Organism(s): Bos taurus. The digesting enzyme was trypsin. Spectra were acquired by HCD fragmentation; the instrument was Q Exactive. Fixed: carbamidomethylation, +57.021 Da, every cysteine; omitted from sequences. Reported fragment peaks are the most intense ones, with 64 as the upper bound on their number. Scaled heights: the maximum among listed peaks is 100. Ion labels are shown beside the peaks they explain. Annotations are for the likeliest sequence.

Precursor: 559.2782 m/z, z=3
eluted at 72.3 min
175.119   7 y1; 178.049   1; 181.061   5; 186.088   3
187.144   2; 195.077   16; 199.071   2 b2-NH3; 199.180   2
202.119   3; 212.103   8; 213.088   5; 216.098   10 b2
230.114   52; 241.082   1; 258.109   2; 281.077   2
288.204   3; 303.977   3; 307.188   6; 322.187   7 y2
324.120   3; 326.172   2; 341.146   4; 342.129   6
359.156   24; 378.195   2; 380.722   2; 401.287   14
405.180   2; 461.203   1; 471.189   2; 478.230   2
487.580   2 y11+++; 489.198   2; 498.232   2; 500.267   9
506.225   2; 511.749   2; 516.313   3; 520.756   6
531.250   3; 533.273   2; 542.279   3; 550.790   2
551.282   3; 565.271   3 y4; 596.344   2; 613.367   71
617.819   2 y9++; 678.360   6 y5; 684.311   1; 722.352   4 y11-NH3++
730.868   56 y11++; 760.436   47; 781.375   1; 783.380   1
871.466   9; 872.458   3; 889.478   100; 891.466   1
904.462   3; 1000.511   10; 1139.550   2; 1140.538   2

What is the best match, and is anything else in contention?
SQPERDWVLNEFR
Conf.: near certain
Likely also present: TQEFPDILR (2+, m/z 559.80): b2 230.11, y2 288.20, b3 359.16, y3 401.29, b4 506.23, y4 516.31, y5 613.37, y6 760.44, y7 889.48